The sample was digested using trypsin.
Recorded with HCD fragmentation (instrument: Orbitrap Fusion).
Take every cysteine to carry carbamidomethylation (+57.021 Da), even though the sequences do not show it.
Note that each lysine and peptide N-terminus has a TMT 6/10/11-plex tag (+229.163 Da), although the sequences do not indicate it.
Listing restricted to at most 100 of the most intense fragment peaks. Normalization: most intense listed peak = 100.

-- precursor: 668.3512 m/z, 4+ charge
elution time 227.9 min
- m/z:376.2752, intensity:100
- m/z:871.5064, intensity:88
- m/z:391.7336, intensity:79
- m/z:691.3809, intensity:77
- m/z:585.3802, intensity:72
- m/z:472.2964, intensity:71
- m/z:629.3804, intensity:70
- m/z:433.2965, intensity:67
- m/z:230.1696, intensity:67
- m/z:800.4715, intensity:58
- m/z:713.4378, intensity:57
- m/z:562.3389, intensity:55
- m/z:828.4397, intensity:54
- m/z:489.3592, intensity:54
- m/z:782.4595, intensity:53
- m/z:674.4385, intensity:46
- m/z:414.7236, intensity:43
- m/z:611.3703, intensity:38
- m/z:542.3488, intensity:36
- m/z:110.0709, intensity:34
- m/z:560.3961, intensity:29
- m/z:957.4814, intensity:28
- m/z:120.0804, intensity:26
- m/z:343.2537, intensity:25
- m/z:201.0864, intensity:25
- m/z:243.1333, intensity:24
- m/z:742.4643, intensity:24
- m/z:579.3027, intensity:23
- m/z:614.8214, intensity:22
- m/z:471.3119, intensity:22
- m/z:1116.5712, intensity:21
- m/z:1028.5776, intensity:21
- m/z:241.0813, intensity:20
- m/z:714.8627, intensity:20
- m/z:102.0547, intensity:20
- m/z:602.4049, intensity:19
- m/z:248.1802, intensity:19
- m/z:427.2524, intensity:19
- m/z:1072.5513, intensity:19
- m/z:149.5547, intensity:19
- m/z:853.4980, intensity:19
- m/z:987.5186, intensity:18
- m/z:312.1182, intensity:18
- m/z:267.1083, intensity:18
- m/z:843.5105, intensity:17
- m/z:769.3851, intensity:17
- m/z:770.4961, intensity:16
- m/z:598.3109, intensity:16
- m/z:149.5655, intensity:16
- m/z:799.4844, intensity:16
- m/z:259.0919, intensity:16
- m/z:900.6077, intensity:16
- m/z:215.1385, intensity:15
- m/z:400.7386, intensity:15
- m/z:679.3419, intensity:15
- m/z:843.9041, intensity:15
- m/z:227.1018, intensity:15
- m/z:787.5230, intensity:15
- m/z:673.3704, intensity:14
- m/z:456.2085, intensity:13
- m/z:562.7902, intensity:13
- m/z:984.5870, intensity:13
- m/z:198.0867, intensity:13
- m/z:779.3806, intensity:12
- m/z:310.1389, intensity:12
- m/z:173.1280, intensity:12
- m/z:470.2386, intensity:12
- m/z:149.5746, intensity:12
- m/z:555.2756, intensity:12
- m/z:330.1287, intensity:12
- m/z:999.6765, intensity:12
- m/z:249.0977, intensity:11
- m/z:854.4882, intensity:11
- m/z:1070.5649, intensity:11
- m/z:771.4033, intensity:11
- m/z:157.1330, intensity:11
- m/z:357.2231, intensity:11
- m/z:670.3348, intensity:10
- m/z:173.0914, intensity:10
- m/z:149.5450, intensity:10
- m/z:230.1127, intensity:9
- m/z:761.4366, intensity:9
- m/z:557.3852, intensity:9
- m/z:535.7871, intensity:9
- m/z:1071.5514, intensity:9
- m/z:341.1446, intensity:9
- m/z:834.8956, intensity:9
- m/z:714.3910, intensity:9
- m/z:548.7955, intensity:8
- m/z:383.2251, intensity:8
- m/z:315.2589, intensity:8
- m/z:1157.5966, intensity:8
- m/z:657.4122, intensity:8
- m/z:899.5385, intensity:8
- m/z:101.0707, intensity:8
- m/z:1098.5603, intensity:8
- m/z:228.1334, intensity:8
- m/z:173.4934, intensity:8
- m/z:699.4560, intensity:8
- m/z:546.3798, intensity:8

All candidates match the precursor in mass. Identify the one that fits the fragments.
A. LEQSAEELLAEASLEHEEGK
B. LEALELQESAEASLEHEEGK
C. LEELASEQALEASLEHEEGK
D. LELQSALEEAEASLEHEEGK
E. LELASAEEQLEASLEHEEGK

Candidate D.

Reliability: firm, 99%
Peak identities:
y1 376.2752
y2 433.2965
y3 562.3389
y4 691.3809
y5 828.4397
y5(2+) 414.7236
y6 957.4814
y7 1070.5649
y7(2+) 535.7871
y8 1157.5966
y8(2+) 579.3027
y9(2+) 614.8214
y10(2+) 679.3419
y11(2+) 714.8627
y12(2+) 779.3806
y13(2+) 843.9041
b1 343.2537
b2 472.2964
b3 585.3802
b4 713.4378
b5 800.4715
b6 871.5064
b7 984.5870
y4-18 673.3704
y6-18(2+) 470.2386
y10-18(2+) 670.3348
y13-18(2+) 834.8956
b5-18 782.4595
b6-18 853.4980
b6-17 854.4882
a1 315.2589
a3 557.3852
a6 843.5105
int EA-28 173.0914
int EA 201.0864
int EL-28 215.1385
int EE-18 241.0813
int EL 243.1333
int EH-18 249.0977
int EE 259.0919
int EH 267.1083
int EEA-18 312.1182
int EEA 330.1287
imm(Q) 101.0707
imm(E) 102.0547
imm(H) 110.0709
tag ion 230.1696
Likely interfering peptide: LGAASLGSDDPETQVVLINAIK, charge 4, m/z 668.13; its peaks: b3 471.3119, y2 489.3592, b4 542.3488, y3 560.3961, b5 629.3804, y4 674.4385, b6 742.4643, y5 787.5230, b7 799.4844, y6 900.6077, y7 999.6765, b10 1116.5712